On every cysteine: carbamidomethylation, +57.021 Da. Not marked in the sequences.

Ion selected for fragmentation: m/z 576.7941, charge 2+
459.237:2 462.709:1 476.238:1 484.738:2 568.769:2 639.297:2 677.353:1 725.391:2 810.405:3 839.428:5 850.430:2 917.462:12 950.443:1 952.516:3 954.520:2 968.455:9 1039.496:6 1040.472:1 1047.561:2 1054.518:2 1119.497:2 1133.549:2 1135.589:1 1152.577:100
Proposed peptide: LADK(hib)YEEAK
ID confidence: 40%
Explained peaks:
459.237 2 ?
462.709 1 ?
476.238 1 y4+
484.738 2 y7++
568.769 2 ?
639.297 2 y5+
677.353 1 b5+
725.391 2 ?
810.405 3 ?
839.428 5 ?
850.430 2 ?
917.462 12 ?
950.443 1 y7-H2O+
952.516 3 ?
954.520 2 ?
968.455 9 y7+
1039.496 6 y8+
1040.472 1 ?
1047.561 2 ?
1054.518 2 ?
1119.497 2 ?
1133.549 2 ?
1135.589 1 ?
1152.577 100 p+

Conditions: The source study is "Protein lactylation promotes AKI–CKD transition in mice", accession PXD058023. This one is from Mus musculus. Experimental condition: material: kidney. Proteolytic enzyme: trypsin. Instrument: timsTOF Pro. Fragment peaks have been charge-reduced to 1+ wherever their charge could be determined.